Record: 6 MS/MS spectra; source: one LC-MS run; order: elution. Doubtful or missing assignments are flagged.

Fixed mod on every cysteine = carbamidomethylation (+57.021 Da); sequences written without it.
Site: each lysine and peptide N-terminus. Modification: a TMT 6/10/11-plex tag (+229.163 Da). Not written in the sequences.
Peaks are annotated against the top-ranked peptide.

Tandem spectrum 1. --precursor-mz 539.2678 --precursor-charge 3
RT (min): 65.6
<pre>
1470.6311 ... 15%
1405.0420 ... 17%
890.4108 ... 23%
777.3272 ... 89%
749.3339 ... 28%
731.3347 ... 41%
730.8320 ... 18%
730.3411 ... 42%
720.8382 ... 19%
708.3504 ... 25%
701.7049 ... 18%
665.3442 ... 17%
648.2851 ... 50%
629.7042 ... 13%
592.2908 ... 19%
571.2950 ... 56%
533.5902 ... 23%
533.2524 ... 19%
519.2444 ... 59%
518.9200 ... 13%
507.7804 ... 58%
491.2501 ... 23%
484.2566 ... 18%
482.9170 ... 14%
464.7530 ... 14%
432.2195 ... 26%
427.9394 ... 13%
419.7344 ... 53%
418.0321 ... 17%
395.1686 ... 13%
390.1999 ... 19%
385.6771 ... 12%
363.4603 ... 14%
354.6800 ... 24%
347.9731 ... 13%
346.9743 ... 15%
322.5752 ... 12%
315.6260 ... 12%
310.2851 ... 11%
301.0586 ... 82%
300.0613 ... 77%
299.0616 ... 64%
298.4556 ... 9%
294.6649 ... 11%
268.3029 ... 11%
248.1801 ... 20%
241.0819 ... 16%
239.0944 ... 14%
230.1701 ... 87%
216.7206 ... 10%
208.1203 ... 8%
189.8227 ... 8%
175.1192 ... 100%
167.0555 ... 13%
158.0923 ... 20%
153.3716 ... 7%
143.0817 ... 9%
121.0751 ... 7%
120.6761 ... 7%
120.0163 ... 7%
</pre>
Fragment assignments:
ion	m/z
y1 +R	175.1192
y3 +QE	432.2195
y4(2+) +R	294.6649
y6(2+) +LH	419.7344
y7(2+) +E	484.2566
b1 +C	390.1999
b2 +E	519.2444
b3 +E	648.2851
b4 +E	777.3272
b5 +L	890.4108
b7(2+) +HR	592.2908
b9(2+) +QE	720.8382
y1-17	158.0923
y4-17	571.2950
y5-17	708.3504
y5-17(2+)	354.6800
a2	491.2501
a4	749.3339
precursor-17(3+)	533.2524
intact tag	230.1701
precursor-17(3+) iso1	533.5902
Candidate: CEEELHRQER isolated at M+1
Certainty: secure, 99%
Other contenders: n/a
Backbone bonds with an ion: 8 of 9
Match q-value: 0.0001

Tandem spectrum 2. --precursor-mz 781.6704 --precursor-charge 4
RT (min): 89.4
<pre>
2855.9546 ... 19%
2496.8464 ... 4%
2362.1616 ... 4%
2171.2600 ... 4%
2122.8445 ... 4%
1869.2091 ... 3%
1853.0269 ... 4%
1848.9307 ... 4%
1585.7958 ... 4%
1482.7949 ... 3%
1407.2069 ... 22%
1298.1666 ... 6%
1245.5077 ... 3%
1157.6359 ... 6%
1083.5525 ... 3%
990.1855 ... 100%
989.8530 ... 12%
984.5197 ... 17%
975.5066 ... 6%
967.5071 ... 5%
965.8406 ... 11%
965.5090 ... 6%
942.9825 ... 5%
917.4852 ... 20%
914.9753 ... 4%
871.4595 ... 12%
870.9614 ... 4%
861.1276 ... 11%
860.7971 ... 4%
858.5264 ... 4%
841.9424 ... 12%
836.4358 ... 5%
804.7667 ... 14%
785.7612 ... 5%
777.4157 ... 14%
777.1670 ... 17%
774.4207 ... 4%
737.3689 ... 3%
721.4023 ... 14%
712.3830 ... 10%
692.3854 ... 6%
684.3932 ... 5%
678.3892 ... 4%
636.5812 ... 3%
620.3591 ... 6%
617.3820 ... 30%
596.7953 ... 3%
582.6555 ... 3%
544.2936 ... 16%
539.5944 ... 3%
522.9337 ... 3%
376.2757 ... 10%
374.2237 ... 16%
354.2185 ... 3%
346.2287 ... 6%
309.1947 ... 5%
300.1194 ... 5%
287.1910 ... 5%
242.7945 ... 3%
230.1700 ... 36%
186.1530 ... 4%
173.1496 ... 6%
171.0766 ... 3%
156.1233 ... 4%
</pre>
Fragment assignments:
ion	m/z
y1 +K	376.2757
y4 +P[+15.9949]GA	617.3820
y4(2+)	309.1947
y7 +AGL	858.5264
y10 +P[+15.9949]GE	1157.6359
y13(2+) +AGR	721.4023
y16(2+) +P[+15.9949]GE	870.9614
y18(2+) +GS	942.9825
y20(3+) +P[+15.9949]K	785.7612
y21(3+) +G	804.7667
y23(3+) +PA	860.7971
y25(3+) +P[+15.9949]G	917.4852
b1 +G	287.1910
b2 +S	374.2237
b4 +P[+15.9949]G	544.2936
b6 +PA	712.3830
b9(2+) +GP[+15.9949]K	620.3591
b11(2+) +GS	692.3854
b13(2+) +P[+15.9949]G	777.4157
b14(2+) +E	841.9424
b23(3+)	836.4358
b17-17(2+)	975.5066
a2	346.2287
precursor-18(4+)	777.1670
internal P[+15.9949]G	171.0766
internal P[+15.9949]GE	300.1194
intact tag	230.1700
y23(3+) iso1	861.1276
Candidate: GSP[+15.9949]GPAGP[+15.9949]KGSP[+15.9949]GEAGRP[+15.9949]GEAGLP[+15.9949]GAK
Certainty: favoured, 70%
Other contenders: other [outside chance, 30%]

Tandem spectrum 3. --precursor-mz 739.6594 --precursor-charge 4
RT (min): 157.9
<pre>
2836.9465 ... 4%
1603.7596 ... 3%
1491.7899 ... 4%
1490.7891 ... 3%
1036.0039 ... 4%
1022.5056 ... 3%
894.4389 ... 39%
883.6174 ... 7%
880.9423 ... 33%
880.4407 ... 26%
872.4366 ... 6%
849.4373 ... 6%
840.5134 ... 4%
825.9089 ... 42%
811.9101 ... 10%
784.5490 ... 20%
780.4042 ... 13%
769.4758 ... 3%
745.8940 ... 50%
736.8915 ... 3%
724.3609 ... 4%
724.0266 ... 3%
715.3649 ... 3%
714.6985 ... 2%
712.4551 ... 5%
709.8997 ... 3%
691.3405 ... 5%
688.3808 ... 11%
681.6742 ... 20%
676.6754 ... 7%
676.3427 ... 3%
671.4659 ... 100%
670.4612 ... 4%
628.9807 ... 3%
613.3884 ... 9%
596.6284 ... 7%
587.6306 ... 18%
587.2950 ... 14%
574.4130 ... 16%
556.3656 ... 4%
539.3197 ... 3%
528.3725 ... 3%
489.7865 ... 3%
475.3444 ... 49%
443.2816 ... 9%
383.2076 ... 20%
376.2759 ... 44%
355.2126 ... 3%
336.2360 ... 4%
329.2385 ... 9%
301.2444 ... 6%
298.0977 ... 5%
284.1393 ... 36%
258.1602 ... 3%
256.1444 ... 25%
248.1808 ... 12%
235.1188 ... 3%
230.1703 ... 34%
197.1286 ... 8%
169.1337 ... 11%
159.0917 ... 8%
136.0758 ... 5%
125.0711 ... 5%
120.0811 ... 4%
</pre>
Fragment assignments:
ion	m/z
y1 +K	376.2759
y2 +V	475.3444
y3 +V	574.4130
y4 +P	671.4659
y4(2+)	336.2360
y5 +L	784.5490
y6 +V	883.6174
b1 +V	329.2385
b2 +N	443.2816
b3 +L	556.3656
b4 +G	613.3884
b5 +V	712.4551
b6 +G	769.4758
b7 +A	840.5134
b11(2+)	688.3808
b12 +D	1490.7891
b12(2+)	745.8940
b13(2+) +C	825.9089
b14(2+) +H	894.4389
b14(3+)	596.6284
b15(3+) +P	628.9807
b16(2+) +W	1036.0039
b17(3+) +V	724.0266
b12-18(2+)	736.8915
a1	301.2444
a3	528.3725
internal PV-28	169.1337
internal PV	197.1286
internal HP	235.1188
internal PW-28	256.1444
internal PW	284.1393
internal CH	298.0977
internal PWV	383.2076
immonium Y	136.0758
immonium W	159.0917
intact tag	230.1703
b17(3+) iso1	724.3609
b12 iso1	1491.7899
Candidate: VNLGVGAYRTDDCHPWVLPVVK isolated at M+2
Certainty: secure, 99%
Other contenders: n/a
Backbone bonds with an ion: 18 of 21
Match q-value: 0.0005

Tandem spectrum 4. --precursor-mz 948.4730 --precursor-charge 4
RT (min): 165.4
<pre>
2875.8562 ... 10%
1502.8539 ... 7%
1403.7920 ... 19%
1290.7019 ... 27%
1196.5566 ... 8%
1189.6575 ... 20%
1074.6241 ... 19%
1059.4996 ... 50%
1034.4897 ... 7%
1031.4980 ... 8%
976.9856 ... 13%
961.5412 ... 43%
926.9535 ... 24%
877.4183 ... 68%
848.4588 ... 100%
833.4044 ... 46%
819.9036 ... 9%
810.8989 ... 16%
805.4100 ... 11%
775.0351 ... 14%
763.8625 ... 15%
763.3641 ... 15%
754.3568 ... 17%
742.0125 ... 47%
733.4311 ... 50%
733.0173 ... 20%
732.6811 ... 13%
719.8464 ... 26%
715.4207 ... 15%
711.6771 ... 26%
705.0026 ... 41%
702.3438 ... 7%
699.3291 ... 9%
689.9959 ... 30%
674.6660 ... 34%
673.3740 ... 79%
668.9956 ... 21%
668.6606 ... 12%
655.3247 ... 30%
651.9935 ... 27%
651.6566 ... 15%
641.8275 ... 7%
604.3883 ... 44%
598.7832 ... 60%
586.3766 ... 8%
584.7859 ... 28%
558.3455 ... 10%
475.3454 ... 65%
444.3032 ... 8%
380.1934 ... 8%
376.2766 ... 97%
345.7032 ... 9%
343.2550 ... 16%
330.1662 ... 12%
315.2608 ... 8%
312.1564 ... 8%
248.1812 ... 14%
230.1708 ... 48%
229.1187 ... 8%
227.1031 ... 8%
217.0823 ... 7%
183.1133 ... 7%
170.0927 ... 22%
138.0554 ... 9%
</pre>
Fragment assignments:
ion	m/z
y1 +K	376.2766
y2 +V	475.3454
y3 +E	604.3883
y4 +E	733.4311
y5 +D	848.4588
y6 +I	961.5412
y7 +L	1074.6241
y8 +D	1189.6575
y9 +T	1290.7019
y10 +L	1403.7920
y11 +V	1502.8539
b1 +I	343.2550
b2 +T	444.3032
b3 +N	558.3455
b4 +D	673.3740
b5 +C	833.4044
b7 +PE	1059.4996
b8 +H	1196.5566
b8(2+)	598.7832
b9(2+) +L	655.3247
b10(2+) +E	719.8464
b11(2+) +S	763.3641
b12(2+) +I	819.9036
b13(2+) +D	877.4183
b14(2+) +V	926.9535
y3-18	586.3766
y4-18	715.4207
b11-18(2+)	754.3568
b12-18(2+)	810.8989
a1	315.2608
a5	805.4100
a7	1031.4980
internal ES	217.0823
internal PE	227.1031
internal ID	229.1187
internal LES-18	312.1564
internal LES	330.1662
internal EHL	380.1934
intact tag	230.1708
b11(2+) iso1	763.8625
Candidate: ITNDCPEHLESIDVM[+15.9949]CQVLTDLIDEEVK isolated at M+1
Certainty: secure, 99%
Other contenders: n/a
Backbone bonds with an ion: 24 of 27
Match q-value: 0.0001

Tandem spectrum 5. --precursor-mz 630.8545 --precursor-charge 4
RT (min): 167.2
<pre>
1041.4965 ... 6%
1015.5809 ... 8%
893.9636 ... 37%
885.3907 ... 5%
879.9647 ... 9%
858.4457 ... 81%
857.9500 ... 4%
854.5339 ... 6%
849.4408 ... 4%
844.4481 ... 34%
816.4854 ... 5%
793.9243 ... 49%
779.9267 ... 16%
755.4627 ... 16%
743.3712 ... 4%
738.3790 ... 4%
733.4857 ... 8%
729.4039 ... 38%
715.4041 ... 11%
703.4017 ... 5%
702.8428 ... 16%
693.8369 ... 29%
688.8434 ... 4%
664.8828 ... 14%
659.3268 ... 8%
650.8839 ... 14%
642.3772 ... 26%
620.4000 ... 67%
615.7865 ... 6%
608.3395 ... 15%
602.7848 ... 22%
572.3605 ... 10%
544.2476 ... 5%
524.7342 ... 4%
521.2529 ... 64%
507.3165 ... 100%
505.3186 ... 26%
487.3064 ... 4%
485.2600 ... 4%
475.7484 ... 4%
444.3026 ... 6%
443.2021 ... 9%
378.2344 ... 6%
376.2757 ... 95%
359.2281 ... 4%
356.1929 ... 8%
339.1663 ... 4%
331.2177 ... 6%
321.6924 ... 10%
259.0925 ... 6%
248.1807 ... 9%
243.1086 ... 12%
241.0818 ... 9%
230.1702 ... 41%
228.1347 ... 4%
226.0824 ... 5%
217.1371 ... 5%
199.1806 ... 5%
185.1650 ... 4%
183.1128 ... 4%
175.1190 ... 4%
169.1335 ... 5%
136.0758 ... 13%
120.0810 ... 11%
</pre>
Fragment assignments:
ion	m/z
y1 +K	376.2757
y2 +M	507.3165
y3 +I	620.4000
y4 +I	733.4857
b1 +T	331.2177
b2 +L	444.3026
b3 +Q	572.3605
b4 +M	703.4017
b5 +L	816.4854
b8(2+) +REN	608.3395
b9(2+) +L	664.8828
b10(2+) +E	729.4039
b11(2+) +E	793.9243
b12(2+) +E	858.4457
b13(2+) +A	893.9636
b12-18(2+)	849.4408
internal NL	228.1347
internal EE-18	241.0818
internal EE	259.0925
intact tag	230.1702
Candidate: TLQMLRENLEEEAIIMK isolated at M+1
Certainty: secure, 99%
Other contenders: n/a
Backbone bonds with an ion: 14 of 16
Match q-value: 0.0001

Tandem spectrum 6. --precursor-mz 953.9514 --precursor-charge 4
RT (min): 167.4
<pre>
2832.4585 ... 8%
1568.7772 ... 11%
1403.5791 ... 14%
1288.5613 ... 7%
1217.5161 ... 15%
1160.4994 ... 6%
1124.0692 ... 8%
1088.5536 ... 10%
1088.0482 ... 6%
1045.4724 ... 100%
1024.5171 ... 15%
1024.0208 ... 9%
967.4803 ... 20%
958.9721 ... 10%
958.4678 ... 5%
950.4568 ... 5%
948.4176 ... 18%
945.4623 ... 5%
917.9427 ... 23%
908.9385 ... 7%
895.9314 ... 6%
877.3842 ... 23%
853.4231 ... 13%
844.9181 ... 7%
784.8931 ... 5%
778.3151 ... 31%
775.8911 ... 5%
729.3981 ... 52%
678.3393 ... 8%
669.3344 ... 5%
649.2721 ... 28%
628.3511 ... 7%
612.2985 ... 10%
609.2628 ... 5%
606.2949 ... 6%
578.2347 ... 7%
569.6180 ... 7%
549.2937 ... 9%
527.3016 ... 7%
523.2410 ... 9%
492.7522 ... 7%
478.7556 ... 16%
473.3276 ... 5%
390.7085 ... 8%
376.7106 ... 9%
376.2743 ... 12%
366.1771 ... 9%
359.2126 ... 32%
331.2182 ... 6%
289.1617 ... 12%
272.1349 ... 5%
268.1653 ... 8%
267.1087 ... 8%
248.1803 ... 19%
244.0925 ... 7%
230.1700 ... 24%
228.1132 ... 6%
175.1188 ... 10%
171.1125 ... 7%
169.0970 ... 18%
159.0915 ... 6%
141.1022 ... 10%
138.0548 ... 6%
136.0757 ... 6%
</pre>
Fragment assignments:
ion	m/z
y1 +R	175.1188
y2 +N	289.1617
y4 +CE	578.2347
y5 +A	649.2721
y6 +E	778.3151
y7 +V	877.3842
y8 +A	948.4176
y9 +P	1045.4724
y9(2+)	523.2410
y10 +D	1160.4994
y11 +G	1217.5161
y11(2+)	609.2628
y12 +A	1288.5613
y13 +D	1403.5791
b1 +E	359.2126
b3 +PA	527.3016
b4 +T	628.3511
y2-17	272.1349
b12-64	1568.7772
a1	331.2182
internal PA-28	141.1022
internal PA	169.0970
internal AV	171.1125
internal EN	244.0925
internal HE	267.1087
internal PAV	268.1653
internal VHE	366.1771
immonium W	159.0915
intact tag	230.1700
Candidate: EPATM[+15.9949]SWLEENVHEVLQAVDAGDPAVEACENR isolated at M+1
Certainty: probable, 85%
Other contenders: other [outside chance, 15%]
Backbone bonds with an ion: 15 of 31
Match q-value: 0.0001

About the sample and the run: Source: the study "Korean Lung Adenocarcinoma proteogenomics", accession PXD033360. Species of origin: Homo sapiens. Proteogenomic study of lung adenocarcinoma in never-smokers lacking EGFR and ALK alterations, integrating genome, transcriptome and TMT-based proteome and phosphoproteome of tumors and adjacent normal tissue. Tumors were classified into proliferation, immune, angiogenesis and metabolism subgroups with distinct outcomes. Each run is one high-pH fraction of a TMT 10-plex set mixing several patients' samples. Experimental condition: material: lung tissue; clinical group: never-smoker lung adenocarcinoma without EGFR or ALK alteration; extract: tryptic peptides, high-pH reversed-phase fraction, global proteome; fraction: 20. Enzyme used for proteolysis: trypsin. Mass spectrometer: Q Exactive. Fragmentation method: HCD.